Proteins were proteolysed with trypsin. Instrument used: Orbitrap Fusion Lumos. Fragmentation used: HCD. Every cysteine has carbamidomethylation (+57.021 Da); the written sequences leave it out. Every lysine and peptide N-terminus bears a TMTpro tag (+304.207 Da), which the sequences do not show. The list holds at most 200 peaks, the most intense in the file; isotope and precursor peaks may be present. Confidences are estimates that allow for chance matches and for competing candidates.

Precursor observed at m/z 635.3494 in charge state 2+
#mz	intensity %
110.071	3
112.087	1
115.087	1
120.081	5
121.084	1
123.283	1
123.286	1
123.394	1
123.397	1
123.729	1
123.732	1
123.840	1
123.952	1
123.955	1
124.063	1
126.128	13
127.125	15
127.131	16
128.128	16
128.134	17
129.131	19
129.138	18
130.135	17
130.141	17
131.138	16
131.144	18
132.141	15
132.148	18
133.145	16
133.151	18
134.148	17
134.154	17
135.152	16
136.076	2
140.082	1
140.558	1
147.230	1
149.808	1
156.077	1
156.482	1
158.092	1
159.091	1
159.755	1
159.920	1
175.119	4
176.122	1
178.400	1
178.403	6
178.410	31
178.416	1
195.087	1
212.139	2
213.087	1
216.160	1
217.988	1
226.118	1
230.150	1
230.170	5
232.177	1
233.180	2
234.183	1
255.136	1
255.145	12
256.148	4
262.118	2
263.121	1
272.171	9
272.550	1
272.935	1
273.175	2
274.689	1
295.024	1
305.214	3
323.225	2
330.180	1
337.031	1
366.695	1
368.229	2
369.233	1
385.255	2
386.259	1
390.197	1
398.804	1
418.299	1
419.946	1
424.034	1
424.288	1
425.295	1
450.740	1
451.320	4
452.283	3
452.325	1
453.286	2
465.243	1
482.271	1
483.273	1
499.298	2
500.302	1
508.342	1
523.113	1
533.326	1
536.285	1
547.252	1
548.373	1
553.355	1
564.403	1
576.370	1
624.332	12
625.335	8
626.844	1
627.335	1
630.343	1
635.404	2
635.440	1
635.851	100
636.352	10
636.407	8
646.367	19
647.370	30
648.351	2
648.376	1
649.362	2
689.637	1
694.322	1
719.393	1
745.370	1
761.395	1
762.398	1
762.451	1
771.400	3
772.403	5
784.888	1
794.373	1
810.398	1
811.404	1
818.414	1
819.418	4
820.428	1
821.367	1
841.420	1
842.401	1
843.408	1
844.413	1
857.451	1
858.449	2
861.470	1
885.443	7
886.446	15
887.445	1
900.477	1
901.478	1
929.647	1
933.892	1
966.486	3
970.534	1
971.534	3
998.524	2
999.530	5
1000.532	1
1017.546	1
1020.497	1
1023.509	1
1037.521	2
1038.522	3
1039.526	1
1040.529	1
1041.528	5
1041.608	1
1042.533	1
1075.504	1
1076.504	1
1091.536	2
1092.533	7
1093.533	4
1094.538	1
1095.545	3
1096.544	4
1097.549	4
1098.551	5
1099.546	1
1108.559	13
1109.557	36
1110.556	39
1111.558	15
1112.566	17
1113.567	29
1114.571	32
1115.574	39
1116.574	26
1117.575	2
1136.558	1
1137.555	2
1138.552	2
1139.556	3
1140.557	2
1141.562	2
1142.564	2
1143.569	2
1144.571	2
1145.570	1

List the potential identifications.
- FGDFNLPR	99%

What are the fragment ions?
112.087: imm R-NH3, 120.081: imm F, 121.084: imm F iso1, 126.128: reporter, 127.125: reporter, 127.131: reporter, 128.128: reporter, 128.134: reporter, 129.131: reporter, 129.138: reporter, 130.135: reporter, 130.141: reporter, 131.138: reporter, 131.144: reporter, 132.141: reporter, 132.148: reporter, 133.145: reporter, 133.151: reporter, 134.148: reporter, 134.154: reporter, 135.152: reporter, 158.092: y_1-NH3, 175.119: y_1, 176.122: y_1 iso1, 255.145: y_2-NH3, 256.148: y_2-NH3 iso1, 272.171: y_2, 273.175: y_2 iso1, 305.214: cleaved tag, 368.229: y_3-NH3, 385.255: y_3, 386.259: y_3 iso1, 424.288: a_1, 452.283: b_1, 453.286: b_1 iso1, 482.271: y_4-NH3, 483.273: y_4-NH3 iso1, 499.298: y_4, 500.302: y_4 iso1, 624.332: b_3, 625.335: b_3 iso1, 646.367: y_5, 761.395: y_6, 762.398: y_6 iso1, 771.400: b_4, 818.414: y_7, 857.451: a_5, 885.443: b_5, 970.534: a_6, 998.524: b_6